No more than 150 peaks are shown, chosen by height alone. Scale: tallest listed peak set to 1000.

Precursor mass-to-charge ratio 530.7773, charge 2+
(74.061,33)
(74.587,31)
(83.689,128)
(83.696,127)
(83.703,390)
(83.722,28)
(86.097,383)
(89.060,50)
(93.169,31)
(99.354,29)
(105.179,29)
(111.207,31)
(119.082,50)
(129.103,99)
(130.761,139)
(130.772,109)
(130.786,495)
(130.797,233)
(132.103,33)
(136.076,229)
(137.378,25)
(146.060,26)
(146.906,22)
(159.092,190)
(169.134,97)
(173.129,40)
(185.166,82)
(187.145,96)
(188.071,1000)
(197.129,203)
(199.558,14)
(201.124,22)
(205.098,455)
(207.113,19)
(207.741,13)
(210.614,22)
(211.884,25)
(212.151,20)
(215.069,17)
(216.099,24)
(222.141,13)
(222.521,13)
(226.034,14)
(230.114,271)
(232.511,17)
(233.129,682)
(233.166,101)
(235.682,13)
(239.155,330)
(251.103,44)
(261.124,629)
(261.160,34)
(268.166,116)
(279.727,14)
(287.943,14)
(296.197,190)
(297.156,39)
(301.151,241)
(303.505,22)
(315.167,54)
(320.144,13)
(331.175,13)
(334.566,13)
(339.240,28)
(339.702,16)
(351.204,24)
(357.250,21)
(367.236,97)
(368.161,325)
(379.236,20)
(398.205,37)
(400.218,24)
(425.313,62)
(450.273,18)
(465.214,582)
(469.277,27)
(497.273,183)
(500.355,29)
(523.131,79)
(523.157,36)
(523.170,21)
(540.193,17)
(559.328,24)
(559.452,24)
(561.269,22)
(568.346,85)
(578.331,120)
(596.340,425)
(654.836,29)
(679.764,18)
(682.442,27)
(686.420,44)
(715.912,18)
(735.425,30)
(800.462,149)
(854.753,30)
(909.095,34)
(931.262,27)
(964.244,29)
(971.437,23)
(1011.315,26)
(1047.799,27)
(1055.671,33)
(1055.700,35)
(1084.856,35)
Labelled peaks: [(205.098, "y1 +W"), (368.161, "y2 +Y"), (465.214, "y3 +P"), (230.114, "b2 +TQ"), (301.151, "b3 +A"), (398.205, "b4 +P"), (497.273, "b5 +V"), (596.340, "b6 +V"), (578.331, "b6-H2O"), (74.061, "a1"), (469.277, "a5"), (568.346, "a6"), (268.166, "int(APV)"), (296.197, "int(PVV)"), (297.156, "int(QAP)"), (367.236, "int(APVV)"), (136.076, "immonium Y"), (159.092, "immonium W")]
Candidate: TQAPVVPYW - 0.99
Theoretical neutral mass: 1059.5389 Da | Precursor mass error: +1.1 ppm | Share of listed intensity explained: 33% | Bonds covered: 7 of 8 | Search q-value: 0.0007 | Protein match: Nuclear pore complex protein Nup205 (NUP205, Q92621) | Residues whose order the peaks leave open: T1-Q2

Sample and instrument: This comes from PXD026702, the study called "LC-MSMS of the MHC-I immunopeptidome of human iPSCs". Taxonomy: Homo sapiens. The workflow contained no protease digestion step. Acquisition instrument: Q Exactive HF.